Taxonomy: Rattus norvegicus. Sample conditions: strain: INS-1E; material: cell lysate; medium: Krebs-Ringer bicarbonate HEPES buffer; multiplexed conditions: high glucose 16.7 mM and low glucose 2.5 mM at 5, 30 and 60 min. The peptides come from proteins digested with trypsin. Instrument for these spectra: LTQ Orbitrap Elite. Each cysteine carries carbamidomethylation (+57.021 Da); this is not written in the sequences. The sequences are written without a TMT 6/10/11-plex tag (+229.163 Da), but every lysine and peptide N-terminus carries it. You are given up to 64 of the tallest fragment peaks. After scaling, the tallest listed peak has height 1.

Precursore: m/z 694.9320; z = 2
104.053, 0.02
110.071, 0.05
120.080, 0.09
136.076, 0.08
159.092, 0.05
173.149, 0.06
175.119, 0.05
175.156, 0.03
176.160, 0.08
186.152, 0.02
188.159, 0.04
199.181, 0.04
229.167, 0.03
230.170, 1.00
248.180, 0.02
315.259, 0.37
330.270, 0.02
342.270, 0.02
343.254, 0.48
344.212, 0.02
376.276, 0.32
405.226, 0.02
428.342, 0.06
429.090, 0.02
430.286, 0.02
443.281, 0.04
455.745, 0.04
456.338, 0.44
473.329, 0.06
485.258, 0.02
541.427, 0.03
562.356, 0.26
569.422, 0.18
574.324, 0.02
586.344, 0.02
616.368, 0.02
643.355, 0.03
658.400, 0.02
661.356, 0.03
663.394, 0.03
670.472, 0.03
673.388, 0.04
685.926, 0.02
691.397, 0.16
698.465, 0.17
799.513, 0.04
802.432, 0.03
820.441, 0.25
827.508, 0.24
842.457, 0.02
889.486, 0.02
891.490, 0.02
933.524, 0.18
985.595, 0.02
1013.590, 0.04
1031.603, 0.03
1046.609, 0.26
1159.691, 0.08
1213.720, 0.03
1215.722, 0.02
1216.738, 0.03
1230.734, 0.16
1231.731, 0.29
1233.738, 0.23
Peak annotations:
y1 +K 376.28
y2 +W 562.36
y3 +E 691.40
y4 +E 820.44
y5 +I 933.52
y6 +L 1046.61
b1 +I 343.25
b2 +L 456.34
b3 +I 569.42
b4 +E 698.47
b5 +E 827.51
b6 +W 1013.59
y3-18 673.39
y4-18 802.43
a1 315.26
a2 428.34
a3 541.43
a4 670.47
a5 799.51
a6 985.60
prec-18^2+ 685.93
LIEE internal 485.26
imm(W) 159.09
intact tag 230.17
Ranking: {"ILIEEWK": 0.99}
Mods: only the fixed ones | Elemental formula: C61[13C]8H111N11[15N]2O16 | Theoretical neutral mass: 1387.8481 Da | Cleavages seen: 6 of 6 | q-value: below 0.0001 | Source protein: Glucosidase 2 subunit beta (Prkcsh, F7EM53) | Position in protein: 142-148 | Organism: Rattus norvegicus